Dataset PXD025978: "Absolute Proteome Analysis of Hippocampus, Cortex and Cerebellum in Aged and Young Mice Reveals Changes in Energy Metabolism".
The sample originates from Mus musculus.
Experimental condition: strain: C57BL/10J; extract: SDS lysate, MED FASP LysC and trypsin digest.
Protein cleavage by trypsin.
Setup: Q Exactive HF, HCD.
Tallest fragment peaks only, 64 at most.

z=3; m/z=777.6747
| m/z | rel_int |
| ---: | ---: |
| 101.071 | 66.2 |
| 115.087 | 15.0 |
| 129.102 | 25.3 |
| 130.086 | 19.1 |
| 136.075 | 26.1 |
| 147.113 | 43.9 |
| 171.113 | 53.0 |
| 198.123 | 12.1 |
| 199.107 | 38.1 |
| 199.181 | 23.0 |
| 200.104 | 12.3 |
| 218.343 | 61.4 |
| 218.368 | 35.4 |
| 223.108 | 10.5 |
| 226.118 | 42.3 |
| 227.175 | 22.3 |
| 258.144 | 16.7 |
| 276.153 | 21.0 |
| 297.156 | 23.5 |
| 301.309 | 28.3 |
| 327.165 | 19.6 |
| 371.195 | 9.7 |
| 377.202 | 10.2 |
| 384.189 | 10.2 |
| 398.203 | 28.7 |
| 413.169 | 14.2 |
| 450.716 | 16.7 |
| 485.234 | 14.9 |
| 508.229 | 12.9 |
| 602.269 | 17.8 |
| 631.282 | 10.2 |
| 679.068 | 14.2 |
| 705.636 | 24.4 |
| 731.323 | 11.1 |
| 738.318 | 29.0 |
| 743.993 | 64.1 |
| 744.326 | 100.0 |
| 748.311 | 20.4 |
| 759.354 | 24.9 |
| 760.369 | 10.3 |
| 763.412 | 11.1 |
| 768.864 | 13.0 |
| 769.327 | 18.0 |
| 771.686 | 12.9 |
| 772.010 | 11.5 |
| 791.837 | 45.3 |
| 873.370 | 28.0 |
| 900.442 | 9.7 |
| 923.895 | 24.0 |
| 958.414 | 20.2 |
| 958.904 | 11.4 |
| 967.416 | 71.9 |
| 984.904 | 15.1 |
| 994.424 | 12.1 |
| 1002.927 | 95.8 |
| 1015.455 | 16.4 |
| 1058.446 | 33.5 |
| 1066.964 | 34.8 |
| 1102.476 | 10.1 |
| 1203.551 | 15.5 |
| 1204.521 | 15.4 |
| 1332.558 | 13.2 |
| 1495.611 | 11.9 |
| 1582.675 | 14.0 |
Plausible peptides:
  TPQASTYSYETSDRCYTTEK, firm
Formula: C98H147N25O39S
Calculated mass: 2330.0009 Da
Share of listed intensity explained: 74%
Cleavages seen: 17 of 19
Protein: Microtubule-associated protein 1B (Map1b, P14873)
Peak annotations: 101.07 (imm Q); 129.10 (y1-18); 130.09 (y1-17); 136.08 (imm Y); 147.11 (y1); 171.11 (a2); 198.12 (internal PQ-28); 199.11 (b2); 200.10 (internal QA); 226.12 (internal PQ); 258.14 (y2-18); 276.15 (y2); 297.16 (internal PQA); 327.17 (b3); 377.20 (y3); 384.19 (internal PQAS); 398.20 (b4); 450.72 (y7^2); 485.23 (b5); 508.23 (y8^2); 602.27 (y10^2); 731.32 (b7-18); 743.99 (y19^3); 744.33 (y6); 748.31 (y12^2); 772.01 (precursor-17^3); 791.84 (y13^2); 873.37 (y14^2); 900.44 (y7); 923.90 (y15^2); 958.41 (y16-18^2); 958.90 (y16-17^2); 967.42 (y16^2); 994.42 (y17-17^2); 1002.93 (y17^2); 1015.46 (y8); 1058.45 (y18-17^2); 1066.96 (y18^2); 1102.48 (y9); 1203.55 (y10); 1332.56 (y11); 1495.61 (y12); 1582.68 (y13)